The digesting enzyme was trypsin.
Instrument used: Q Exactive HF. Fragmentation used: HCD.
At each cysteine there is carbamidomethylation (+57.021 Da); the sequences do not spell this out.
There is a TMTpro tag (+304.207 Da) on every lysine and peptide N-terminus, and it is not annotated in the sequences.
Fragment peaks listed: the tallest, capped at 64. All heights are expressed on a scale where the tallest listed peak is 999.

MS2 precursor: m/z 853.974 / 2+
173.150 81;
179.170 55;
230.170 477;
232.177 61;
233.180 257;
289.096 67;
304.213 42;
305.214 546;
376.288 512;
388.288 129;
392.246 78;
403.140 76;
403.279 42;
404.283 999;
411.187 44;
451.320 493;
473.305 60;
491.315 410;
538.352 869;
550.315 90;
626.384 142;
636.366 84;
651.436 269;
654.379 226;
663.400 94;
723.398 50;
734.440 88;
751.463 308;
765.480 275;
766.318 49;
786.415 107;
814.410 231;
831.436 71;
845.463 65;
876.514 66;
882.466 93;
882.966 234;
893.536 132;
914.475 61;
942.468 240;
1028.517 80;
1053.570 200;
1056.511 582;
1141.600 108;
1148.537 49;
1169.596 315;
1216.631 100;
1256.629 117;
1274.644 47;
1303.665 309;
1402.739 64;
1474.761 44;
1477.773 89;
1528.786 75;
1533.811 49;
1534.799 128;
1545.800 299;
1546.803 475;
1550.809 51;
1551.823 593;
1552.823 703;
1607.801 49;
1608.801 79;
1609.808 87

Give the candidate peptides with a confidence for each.
VSYCQNISK (firm)

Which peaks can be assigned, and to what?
[(451.320, "y(1)"), (538.352, "y(2)"), (651.436, "y(3)"), (765.480, "y(4)"), (893.536, "y(5)"), (1053.570, "y(6)"), (1216.631, "y(7)"), (1303.665, "y(8)"), (404.283, "b(1)"), (491.315, "b(2)"), (654.379, "b(3)"), (814.410, "b(4)"), (942.468, "b(5)"), (1056.511, "b(6)"), (1169.596, "b(7)"), (1256.629, "b(8)"), (876.514, "y(5)-NH3"), (473.305, "b(2)-H2O"), (636.366, "b(3)-H2O"), (376.288, "a(1)"), (626.384, "a(3)"), (786.415, "a(4)"), (914.475, "a(5)"), (1028.517, "a(6)"), (1141.600, "a(7)"), (845.463, "precursor-NH3(2+)"), (289.096, "internal-CQ"), (403.140, "internal-CQN"), (305.214, "intact tag")]